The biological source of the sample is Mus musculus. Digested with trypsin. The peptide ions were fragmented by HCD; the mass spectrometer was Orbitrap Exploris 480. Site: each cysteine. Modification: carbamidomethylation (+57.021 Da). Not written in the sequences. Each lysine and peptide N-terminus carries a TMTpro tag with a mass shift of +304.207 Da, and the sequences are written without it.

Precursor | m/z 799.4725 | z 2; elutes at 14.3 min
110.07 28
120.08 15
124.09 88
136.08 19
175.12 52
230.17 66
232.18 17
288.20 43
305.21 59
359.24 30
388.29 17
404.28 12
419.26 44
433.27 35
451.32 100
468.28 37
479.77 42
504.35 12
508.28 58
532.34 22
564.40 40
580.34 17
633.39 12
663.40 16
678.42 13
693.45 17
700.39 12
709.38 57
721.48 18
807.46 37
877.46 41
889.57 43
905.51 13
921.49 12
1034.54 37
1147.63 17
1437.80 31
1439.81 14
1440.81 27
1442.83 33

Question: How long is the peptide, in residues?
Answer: The peptide is 8 residues long.

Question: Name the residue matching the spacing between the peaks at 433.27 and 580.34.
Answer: The difference is 147.07, which corresponds to phenylalanine (F), residue mass 147.07.

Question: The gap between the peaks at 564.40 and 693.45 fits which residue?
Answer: A difference of 129.05 is observed; it matches glutamate (E), residue mass 129.04.

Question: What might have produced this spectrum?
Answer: QFEPVEIK
Estimated confidence: 0.99

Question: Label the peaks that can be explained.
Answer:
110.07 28 unknown
120.08 15 immonium F
124.09 88 unknown
136.08 19 unknown
175.12 52 unknown
230.17 66 unknown
232.18 17 unknown
288.20 43 unknown
305.21 59 tag ion
359.24 30 unknown
388.29 17 unknown
404.28 12 unknown
419.26 44 unknown
433.27 35 b1
451.32 100 y1
468.28 37 unknown
479.77 42 unknown
504.35 12 unknown
508.28 58 unknown
532.34 22 unknown
564.40 40 y2
580.34 17 b2
633.39 12 unknown
663.40 16 unknown
678.42 13 unknown
693.45 17 y3
700.39 12 unknown
709.38 57 b3
721.48 18 unknown
807.46 37 unknown
877.46 41 unknown
889.57 43 y5
905.51 13 b5
921.49 12 unknown
1034.54 37 b6
1147.63 17 b7
1437.80 31 unknown
1439.81 14 unknown
1440.81 27 unknown
1442.83 33 unknown

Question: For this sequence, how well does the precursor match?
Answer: The error is -4.2 ppm, given a calculated m/z of 799.4759.

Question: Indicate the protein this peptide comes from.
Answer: Protein SPT2 homolog (Spty2d1, Q68FG3), residues 179 to 186.